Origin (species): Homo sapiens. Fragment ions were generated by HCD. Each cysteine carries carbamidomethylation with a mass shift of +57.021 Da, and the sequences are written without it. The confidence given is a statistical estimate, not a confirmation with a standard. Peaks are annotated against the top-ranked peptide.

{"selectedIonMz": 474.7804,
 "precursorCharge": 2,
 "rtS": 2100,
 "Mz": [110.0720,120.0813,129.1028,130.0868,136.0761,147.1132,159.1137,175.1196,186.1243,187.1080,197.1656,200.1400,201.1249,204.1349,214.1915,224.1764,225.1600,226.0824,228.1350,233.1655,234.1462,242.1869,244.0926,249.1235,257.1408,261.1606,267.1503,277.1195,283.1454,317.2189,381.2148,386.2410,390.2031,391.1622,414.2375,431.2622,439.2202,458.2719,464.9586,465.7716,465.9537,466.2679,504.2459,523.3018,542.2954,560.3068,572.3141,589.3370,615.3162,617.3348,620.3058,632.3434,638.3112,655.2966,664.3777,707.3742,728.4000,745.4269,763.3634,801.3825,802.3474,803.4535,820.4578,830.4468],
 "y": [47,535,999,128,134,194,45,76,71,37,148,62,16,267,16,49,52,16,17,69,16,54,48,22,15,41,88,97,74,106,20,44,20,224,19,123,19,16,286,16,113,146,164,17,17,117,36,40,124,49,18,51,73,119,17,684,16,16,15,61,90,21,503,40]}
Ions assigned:
- 147.1132: y1
- 204.1349: y2
- 317.2189: y3
- 431.2622: y4
- 560.3068: y5
- 707.3742: y6
- 820.4578: y7
- 242.1869: b2
- 632.3434: b5
- 745.4269: b6
- 129.1028: y1-H2O
- 130.0868: y1-NH3
- 186.1243: y2-H2O
- 187.1080: y2-NH3
- 414.2375: y4-NH3
- 542.2954: y5-H2O
- 224.1764: b2-H2O
- 225.1600: b2-NH3
- 615.3162: b5-NH3
- 728.4000: b6-NH3
- 214.1915: a2
- 465.7716: prec-H2O++
- 466.2679: prec-NH3++
- 200.1400: int(NI-CO)
- 226.0824: int(EN-H2O)
- 228.1350: int(NI)
- 233.1655: int(LF-CO)
- 244.0926: int(EN)
- 249.1235: int(FE-CO)
- 261.1606: int(LF)
- 277.1195: int(FE)
- 390.2031: int(LFE)
- 391.1622: int(FEN)
- 504.2459: int(LFEN)
- 120.0813: immonium F
Leading candidate: KLFENIGK
Assignment confidence: 0.99
Molecular formula: C44H73N11O12; Calculated monoisotopic mass: 947.5440 Da; Precursor error: +2.3 ppm; Bonds covered: 7 of 7; Taxon: Homo sapiens; Precursor neutral mass: 947.546 Da